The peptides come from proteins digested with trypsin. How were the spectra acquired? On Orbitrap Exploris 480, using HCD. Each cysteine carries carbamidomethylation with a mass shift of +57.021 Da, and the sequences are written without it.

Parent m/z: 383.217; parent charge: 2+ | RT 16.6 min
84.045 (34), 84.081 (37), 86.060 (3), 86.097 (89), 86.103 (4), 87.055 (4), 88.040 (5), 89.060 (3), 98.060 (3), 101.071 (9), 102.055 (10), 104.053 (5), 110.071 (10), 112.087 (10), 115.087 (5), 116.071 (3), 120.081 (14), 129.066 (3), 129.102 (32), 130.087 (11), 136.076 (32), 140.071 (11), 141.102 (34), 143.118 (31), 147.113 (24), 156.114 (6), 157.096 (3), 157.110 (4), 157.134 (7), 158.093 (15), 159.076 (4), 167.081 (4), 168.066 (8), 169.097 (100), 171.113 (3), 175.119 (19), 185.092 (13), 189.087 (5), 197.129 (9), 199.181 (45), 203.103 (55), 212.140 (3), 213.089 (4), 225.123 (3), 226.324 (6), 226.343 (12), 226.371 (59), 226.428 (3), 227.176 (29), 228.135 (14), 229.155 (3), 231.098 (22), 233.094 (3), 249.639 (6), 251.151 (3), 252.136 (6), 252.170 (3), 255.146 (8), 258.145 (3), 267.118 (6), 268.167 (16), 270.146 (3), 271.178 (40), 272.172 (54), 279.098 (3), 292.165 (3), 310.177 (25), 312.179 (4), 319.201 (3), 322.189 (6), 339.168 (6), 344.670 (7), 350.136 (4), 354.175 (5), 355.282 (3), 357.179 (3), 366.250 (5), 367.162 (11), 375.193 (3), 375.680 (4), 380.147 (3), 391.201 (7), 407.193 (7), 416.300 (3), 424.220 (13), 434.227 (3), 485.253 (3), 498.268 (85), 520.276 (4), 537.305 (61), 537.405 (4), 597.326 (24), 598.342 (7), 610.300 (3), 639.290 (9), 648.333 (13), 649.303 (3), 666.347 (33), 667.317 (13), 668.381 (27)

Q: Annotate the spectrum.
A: 169.097 b2 | 498.268 y4 | 272.172 y2 | 84.045 immonium E-H2O | 141.102 a2 | 175.119 y1 | 268.167 b3 | 158.093 y1-NH3 | 102.055 immonium E | 112.087 immonium R-NH3 | 255.146 y2-NH3 | 249.639 y4^2+ | 157.110 y1-H2O

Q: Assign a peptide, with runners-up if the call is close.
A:
1. PAVPEPR (95%)